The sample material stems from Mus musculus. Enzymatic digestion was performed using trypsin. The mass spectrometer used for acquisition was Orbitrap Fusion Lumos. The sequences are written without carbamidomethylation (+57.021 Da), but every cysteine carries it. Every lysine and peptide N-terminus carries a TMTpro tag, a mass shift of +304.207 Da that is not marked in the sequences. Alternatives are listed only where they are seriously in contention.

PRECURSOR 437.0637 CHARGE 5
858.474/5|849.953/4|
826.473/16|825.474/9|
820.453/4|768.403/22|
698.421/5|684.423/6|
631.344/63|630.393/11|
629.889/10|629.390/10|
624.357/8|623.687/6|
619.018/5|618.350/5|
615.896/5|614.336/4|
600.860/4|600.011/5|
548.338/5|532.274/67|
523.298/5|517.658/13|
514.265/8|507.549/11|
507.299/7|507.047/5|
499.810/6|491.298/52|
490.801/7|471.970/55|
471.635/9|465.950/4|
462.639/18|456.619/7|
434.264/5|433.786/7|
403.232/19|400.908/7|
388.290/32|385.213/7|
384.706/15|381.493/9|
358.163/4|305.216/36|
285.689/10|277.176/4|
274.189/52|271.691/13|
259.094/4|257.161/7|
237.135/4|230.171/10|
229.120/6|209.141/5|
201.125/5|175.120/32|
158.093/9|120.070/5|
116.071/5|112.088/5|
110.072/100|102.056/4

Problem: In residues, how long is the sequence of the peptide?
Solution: The peptide is 10 residues long.

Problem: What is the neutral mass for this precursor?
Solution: First m/z − 1.00728, then × 5: 2180.282 Da.

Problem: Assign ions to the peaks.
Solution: 175.120 y_1, 274.189 y_2, 403.232 y_3, 532.274 y_4, 631.344 y_5, 768.403 y_6, 384.706 y_6(2+), 600.860 y_7(2+), 400.908 y_7(3+), 434.264 b_1, 433.786 b_2(2+), 491.298 b_3(2+), 471.970 b_4(3+), 517.658 b_5(3+), 158.093 y_1-NH3, 257.161 y_2-NH3, 514.265 y_4-H2O, 201.125 internal-VE-CO, 209.141 internal-HV-CO, 229.120 internal-VE, 237.135 internal-HV, 259.094 internal-EE, 358.163 internal-VEE, 548.338 internal-KD, 102.056 imm E, 110.072 imm H, 112.088 imm R-NH3, 305.216 tag ion

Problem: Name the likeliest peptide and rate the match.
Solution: EKDKHVEEVR
Posterior probability: 99%

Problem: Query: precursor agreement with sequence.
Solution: We calculate m/z 437.0620, so the error is +3.9 ppm.